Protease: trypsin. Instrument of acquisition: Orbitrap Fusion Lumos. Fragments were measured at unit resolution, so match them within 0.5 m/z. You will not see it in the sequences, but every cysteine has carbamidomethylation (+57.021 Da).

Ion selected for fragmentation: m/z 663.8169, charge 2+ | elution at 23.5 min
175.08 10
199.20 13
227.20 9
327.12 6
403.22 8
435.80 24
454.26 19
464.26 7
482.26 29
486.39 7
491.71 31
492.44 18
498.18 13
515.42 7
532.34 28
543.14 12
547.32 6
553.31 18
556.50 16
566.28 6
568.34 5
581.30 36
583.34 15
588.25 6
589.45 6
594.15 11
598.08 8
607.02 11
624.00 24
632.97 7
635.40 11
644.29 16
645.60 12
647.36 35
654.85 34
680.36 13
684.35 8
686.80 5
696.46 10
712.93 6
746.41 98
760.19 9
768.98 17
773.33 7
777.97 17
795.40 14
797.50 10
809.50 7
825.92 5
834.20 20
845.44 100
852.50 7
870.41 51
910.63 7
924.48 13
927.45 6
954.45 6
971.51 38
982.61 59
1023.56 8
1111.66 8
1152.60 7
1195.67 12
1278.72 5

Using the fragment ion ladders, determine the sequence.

The precursor appears at m/z 663.8169 with charge 2+; its neutral mass is 1325.619 Da.

y ladder, starting at 19.018 for water plus a proton, read from the C-terminus:
y1 175.08: +156.06 = R
y3 403.22: +228.14 = maybe D + L/I, or E + V, or M + P, or N + N; order not shown
y4 532.34: +129.12 = E
y5 647.36: +115.02 = D
y6 746.41: +99.05 = V
y7 845.44: +99.03 = V
y8 982.61: +137.17 = H
y9 1111.66: +129.05 = E
Whole peptide (MH+) minus the last y ion: 214.97 = maybe K/Q + S, or N + T; order not shown

b ions in order from the N-terminus, measured from a proton (1.007):
b 482.26: +481.25 = a gap that this step does not resolve
b 581.30: +99.04 = V
b 680.36: +99.06 = V
b 795.40: +115.04 = D
b 924.48: +129.08 = E
b 1023.56: +99.08 = V
b 1152.60: +129.04 = E
From: last b ion; to: whole peptide (MH+ - H2O); difference: 156.02 = R

So far the sequence reads [gap 214.97]EHVVDEVER, with masses in place of the unread parts.

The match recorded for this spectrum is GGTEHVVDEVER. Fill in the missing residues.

GGT weighs 215.091, for the gap of 214.97.
Whole peptide: calculated 1325.621 Da, measured 1325.619.

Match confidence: firm
Interpreted peaks:
845.44 y7
746.41 y6
982.61 y8
581.30 b6
647.36 y5
654.85 p-H2O++
491.71 y8++
482.26 b5
532.34 y4
454.26 a5
553.31 a6
556.50 y9++
795.40 b8
680.36 b7
924.48 b9
1195.67 y10-NH3
607.02 y10++
635.40 y11++
175.08 y1
1023.56 b10
1111.66 y9
403.22 y3
464.26 b5-H2O
1152.60 b11
515.42 y4-NH3
547.32 y9-H2O++
327.12 b4-H2O